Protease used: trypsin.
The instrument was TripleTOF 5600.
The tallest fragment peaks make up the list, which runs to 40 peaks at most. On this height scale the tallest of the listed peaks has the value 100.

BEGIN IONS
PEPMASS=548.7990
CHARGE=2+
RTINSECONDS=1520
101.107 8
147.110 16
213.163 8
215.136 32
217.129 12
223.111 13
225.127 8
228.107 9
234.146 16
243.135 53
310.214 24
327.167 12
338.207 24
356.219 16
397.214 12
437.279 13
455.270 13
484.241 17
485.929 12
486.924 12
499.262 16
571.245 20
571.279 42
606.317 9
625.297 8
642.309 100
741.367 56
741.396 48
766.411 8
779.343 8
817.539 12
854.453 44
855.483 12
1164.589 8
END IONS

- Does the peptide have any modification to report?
  No modification to report.

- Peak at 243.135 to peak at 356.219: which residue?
  The residue matching the gap of 113.084 is leucine or isoleucine (L/I), residue mass 113.084.

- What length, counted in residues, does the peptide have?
  It has 10 residues.

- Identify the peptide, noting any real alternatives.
  ELIVASSYSK, probability 0.99

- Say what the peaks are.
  {"234.15": "y2 +SK", "397.21": "y3 +Y", "484.24": "y4 +S", "571.28": "y5 +S", "642.31": "y6 +A", "741.37": "y7 +V", "854.45": "y8 +I", "243.14": "b2 +EL", "356.22": "b3 +I", "225.13": "b2-H2O", "338.21": "b3-H2O", "437.28": "b4-H2O", "215.14": "a2", "101.11": "K immonium"}

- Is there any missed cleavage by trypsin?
  Count: 0.